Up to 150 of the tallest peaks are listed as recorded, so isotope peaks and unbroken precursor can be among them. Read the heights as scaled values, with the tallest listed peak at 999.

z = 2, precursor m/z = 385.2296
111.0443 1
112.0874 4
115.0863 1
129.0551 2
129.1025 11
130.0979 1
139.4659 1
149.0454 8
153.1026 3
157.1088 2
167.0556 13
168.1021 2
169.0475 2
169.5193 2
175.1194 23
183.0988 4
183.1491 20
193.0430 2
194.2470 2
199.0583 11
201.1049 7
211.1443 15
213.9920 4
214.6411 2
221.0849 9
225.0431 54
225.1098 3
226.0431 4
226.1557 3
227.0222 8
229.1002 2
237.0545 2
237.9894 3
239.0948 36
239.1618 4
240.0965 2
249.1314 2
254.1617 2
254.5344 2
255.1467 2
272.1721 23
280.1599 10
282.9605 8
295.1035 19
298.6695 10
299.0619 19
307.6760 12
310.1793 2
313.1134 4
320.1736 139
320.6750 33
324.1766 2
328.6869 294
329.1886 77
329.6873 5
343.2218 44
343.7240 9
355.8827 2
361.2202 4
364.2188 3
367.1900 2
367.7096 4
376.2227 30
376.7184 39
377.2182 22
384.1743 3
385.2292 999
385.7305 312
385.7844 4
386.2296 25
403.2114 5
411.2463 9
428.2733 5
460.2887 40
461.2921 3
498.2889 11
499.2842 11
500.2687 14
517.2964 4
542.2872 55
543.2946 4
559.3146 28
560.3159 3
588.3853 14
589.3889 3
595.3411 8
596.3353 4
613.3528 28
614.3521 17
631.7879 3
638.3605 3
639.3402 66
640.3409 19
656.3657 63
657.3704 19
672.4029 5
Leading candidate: LPMRPR - 98%
Molecular formula: C33H60N12O7S | Intensity explained: 83% | Protein: STING ER exit protein (STEEP1, Q9H5V9) | Location: 48-53 | Stretches of unproven order: none
Explained peaks:
Imm-R-NH3: 112.09
y1-H2O+: 157.11
y1+: 175.12
a2+: 183.15
PM-CO internal: 201.10
b2+: 211.14
PM internal: 229.10
y2-H2O+: 254.16
y2-NH3+: 255.15
y2+: 272.17
y4++: 280.16
y5-NH3++: 320.17
y5-NH3++ M+1: 320.68
b3-H2O+: 324.18
y5++: 328.69
y5++ M+1: 329.19
y5++ M+2: 329.69
precursor-H2O++: 376.22
precursor-NH3++: 376.72
precursor-NH3++ M+1: 377.22
precursor++: 385.23
precursor++ M+1: 385.73
precursor++ M+2: 386.23
y3-NH3+: 411.25
y3+: 428.27
b4+: 498.29
y4-NH3+: 542.29
y4-NH3+ M+1: 543.29
y4+: 559.31
y4+ M+1: 560.32
b5+: 595.34
y5-NH3+: 639.34
y5-NH3+ M+1: 640.34
y5+: 656.37
y5+ M+1: 657.37

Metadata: The sample analysed here came from Homo sapiens. Protein cleavage by trypsin. Fragmentation was done with HCD.